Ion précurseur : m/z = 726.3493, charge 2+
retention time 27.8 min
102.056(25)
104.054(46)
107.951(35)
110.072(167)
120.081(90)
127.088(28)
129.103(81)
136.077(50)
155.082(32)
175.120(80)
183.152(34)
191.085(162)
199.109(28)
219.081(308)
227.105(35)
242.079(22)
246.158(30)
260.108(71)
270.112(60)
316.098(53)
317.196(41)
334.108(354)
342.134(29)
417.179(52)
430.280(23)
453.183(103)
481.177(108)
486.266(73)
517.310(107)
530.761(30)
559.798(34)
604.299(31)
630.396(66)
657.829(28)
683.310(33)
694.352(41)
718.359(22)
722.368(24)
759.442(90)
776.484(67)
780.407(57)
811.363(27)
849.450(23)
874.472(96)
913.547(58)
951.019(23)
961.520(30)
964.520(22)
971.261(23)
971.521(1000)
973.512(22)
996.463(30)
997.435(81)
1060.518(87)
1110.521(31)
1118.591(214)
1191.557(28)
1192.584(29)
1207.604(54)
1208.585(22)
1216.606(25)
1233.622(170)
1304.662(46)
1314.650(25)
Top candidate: M[Oxidation]ADFPDEISLAAR, probability 0.99
Formula: C62H98N16O22S | Precursor mass error: +5.4 ppm | Cleavages seen: 12 of 12 | Observed mass: 1450.684 Da
Assigned peaks: 175.120 y1, 246.158 y2, 317.196 y3, 430.280 y4, 517.310 y5, 630.396 y6, 759.442 y7, 874.472 y8, 971.521 y9, 486.266 y9 2+, 1118.591 y10, 559.798 y10 2+, 1233.622 y11, 1304.662 y12, 219.081 b2, 334.108 b3, 481.177 b4, 1216.606 y11-NH3, 155.082 b2-CH4SO, 270.112 b3-CH4SO, 316.098 b3-H2O, 417.179 b4-CH4SO, 191.085 a2, 453.183 a4, 694.352 precursor-CH4SO 2+, 342.134 internal PDE, 102.056 Imm-E, 104.054 Imm-M, 120.081 Imm-F
Another precursor seems to contribute: NPVRLPVHPEAFSDHPLWQEYSER, charge 4, m/z 726.61; its peaks: 776.484 b7, 811.363 y6, 913.547 b8, 1110.521 y8

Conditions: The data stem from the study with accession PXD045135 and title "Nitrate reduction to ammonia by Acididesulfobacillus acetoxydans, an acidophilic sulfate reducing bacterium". organism=Acididesulfobacillus acetoxydans. Experimental condition: strain: DSM 29876; material: cells; medium: anoxic basal medium with glycerol and yeast extract; time: mid-exponential phase; treatment: nitrate as electron acceptor (20 mM nitrate). Cleavage enzyme: trypsin. The instrument in this experiment was Orbitrap Exploris 480; ions were fragmented by HCD.